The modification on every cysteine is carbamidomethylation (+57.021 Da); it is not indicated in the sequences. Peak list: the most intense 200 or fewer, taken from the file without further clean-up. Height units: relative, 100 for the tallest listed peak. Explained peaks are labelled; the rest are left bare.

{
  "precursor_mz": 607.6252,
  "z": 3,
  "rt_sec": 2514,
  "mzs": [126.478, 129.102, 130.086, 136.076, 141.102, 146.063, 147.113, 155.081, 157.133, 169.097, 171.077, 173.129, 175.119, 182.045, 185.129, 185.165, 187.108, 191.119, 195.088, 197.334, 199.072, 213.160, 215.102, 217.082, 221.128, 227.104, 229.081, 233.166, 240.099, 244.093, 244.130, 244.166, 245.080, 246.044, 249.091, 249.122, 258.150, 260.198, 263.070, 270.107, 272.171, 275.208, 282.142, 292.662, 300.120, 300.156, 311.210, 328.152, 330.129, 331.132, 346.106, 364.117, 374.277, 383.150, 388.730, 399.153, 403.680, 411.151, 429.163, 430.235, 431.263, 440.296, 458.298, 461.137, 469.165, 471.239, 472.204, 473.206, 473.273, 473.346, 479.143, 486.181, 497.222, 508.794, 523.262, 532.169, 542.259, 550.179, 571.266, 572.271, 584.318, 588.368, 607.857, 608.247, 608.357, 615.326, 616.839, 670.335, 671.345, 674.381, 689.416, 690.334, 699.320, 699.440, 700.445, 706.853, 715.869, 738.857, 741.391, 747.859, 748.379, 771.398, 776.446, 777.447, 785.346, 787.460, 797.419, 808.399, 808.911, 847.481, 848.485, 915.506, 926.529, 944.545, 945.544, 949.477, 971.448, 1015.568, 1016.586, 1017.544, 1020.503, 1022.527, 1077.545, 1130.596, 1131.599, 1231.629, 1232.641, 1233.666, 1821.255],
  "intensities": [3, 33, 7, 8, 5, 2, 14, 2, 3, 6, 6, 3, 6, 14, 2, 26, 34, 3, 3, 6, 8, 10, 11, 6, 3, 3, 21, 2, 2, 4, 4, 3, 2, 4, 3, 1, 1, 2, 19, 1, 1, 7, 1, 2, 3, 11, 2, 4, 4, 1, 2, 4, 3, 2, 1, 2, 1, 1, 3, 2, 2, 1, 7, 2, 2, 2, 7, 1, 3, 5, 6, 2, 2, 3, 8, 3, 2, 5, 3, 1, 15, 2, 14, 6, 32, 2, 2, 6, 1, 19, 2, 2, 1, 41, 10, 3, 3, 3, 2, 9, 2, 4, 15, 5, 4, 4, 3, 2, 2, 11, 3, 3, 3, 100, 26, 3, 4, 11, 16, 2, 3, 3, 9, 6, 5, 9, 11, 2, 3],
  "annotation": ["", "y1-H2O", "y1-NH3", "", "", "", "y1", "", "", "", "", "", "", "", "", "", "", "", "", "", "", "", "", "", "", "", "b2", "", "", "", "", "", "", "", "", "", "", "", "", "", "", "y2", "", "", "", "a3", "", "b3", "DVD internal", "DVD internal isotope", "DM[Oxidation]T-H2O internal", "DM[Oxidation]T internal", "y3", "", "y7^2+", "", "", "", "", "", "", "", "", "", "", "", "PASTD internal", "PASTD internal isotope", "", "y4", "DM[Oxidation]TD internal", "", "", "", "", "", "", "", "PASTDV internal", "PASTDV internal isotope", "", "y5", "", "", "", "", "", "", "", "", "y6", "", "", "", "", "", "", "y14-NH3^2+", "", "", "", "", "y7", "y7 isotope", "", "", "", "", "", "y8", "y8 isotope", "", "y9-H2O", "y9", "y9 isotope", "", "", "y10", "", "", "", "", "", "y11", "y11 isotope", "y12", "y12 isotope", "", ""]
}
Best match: [Acetyl]-ADVDM[Oxidation]TDAPASTDVVKK
Match confidence: 99%
Mods: acetylation on the N-terminus and oxidation on M5; Explained intensity: 40%; Bond coverage: 14 of 16; Protein: RING-type domain-containing protein (SMACR_07095, A0A8S8ZRB0); Protein positions: 2-18; Order not shown by the fragments: A1-D2, D4-M5

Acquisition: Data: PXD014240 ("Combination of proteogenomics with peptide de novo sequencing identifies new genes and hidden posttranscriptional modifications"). Derived from Sordaria macrospora. Sample details: strain: R19027 (wild type); genotype: wild type; genome: PRJNA391581; material: mycelium; time: 7 days; medium: BMM liquid medium; method: trypsin digestion, pH 8. Proteins were proteolysed with trypsin.